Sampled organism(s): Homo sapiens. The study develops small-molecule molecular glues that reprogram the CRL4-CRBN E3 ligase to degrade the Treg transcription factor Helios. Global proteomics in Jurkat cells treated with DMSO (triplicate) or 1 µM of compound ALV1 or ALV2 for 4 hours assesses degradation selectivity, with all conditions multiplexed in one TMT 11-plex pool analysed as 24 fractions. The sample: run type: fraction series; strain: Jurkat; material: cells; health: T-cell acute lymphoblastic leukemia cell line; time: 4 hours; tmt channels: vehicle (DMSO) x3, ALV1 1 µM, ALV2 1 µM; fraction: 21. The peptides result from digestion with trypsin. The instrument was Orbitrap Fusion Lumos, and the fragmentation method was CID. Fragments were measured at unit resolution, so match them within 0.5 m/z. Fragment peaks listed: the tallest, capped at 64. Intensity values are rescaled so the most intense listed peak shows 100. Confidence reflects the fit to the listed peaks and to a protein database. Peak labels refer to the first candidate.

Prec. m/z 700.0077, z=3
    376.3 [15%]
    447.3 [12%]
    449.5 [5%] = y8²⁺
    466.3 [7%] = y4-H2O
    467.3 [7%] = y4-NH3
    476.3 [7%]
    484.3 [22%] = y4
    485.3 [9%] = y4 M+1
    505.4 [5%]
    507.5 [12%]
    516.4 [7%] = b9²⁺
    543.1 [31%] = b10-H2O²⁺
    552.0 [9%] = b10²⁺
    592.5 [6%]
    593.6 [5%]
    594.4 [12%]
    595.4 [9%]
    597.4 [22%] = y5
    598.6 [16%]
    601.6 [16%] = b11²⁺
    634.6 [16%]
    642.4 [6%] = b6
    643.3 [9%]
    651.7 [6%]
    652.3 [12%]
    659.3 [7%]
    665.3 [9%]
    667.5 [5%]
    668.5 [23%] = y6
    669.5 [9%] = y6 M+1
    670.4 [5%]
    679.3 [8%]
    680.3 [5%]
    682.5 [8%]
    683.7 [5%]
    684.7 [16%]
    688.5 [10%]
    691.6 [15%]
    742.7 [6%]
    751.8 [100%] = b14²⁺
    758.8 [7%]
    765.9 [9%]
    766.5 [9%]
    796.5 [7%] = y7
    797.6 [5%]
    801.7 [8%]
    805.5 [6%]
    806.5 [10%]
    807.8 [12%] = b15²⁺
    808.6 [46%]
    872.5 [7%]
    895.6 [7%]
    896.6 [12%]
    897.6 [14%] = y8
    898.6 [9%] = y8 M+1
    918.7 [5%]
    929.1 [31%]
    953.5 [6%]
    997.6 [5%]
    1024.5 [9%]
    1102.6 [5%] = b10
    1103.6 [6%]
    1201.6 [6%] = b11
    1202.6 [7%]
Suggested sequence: TPSC[+57.0215]PVC[+57.0215]QTAVTQAIQIHS
How sure: fairly confident, 90%
Other contenders: none
PTMs: carbamidomethylation on C4 and carbamidomethylation on C7
Chemical formula: C87H144N26O30S2
Calculated monoisotopic mass: 2096.9983 Da
Mass error: +1.4 ppm
Share of listed intensity explained: 43%
Bonds covered: 8 of 18
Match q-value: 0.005
From protein: RNA-binding E3 ubiquitin-protein ligase MEX3C (MEX3C, Q5U5Q3)
Residues the ladder does not order: T1-V6, C7-T9, Q16-S19